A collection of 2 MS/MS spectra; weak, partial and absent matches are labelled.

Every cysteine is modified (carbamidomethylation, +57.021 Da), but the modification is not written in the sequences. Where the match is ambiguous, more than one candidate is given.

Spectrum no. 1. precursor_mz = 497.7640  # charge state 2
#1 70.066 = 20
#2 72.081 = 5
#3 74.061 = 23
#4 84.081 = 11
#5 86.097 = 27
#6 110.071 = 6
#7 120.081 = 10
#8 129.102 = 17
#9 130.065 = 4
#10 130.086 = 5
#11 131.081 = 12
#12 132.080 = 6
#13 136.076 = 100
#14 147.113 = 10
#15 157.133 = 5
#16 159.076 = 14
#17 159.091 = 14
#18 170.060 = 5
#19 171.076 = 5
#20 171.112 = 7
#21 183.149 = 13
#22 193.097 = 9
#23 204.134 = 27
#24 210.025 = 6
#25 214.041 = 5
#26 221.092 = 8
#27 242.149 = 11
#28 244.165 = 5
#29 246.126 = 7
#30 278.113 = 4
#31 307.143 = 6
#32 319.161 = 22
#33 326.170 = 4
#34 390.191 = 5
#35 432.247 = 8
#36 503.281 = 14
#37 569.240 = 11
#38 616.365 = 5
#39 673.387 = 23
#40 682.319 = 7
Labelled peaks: a1 74.06, imm. K-NH3 84.08, imm. L/I 86.10, y1-H2O 129.10, y1-NH3 130.09, a2 131.08, imm. Y 136.08, y1 147.11, b2 159.08, GL internal 171.11, GY-CO internal 193.10, y2 204.13, GY internal 221.09, GLA internal 242.15, GYG internal 278.11, y3 319.16, y4 432.25, y5 503.28, y6 616.37, y7 673.39
Putative peptide: TGYGLAIDGK
Confidence in the match: moderate, 75%
Alternatives: anything else - very weak, 25%

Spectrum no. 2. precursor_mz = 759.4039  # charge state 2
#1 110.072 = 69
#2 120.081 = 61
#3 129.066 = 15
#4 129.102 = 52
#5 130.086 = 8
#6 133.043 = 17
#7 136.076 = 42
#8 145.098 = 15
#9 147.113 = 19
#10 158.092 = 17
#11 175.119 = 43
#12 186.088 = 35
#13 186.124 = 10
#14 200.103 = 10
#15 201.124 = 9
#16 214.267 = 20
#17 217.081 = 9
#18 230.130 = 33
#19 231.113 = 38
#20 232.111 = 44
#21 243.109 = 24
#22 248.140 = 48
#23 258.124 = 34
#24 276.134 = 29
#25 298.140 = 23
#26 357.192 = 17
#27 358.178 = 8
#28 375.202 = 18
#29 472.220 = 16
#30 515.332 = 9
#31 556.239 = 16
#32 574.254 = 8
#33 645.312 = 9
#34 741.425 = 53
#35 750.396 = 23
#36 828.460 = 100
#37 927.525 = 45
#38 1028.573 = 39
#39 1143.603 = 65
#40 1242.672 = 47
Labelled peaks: imm. F 120.08, y1-NH3 158.09, y1 175.12, TV internal 201.12, DT internal 217.08, a2 248.14, b2-H2O 258.12, b2 276.13, b3-H2O 357.19, b3-NH3 358.18, b3 375.20, b4-H2O 472.22, y4 515.33, b5-NH3 574.25, y6 741.43, parent-H2O++ 750.40, y7 828.46, y8 927.53, y9 1028.57, y10 1143.60, y11 1242.67
Putative peptide: QFVDTVSPEVLQR
Confidence in the match: moderate, 75%
Alternatives: anything else - very weak, 25%

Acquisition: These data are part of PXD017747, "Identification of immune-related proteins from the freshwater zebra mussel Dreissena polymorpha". The sample was sourced from Dreissena polymorpha. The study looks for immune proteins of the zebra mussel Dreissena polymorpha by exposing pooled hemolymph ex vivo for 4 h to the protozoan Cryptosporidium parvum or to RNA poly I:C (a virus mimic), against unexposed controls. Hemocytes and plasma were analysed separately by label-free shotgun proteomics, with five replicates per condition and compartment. Protease: trypsin. Acquired on Q Exactive HF.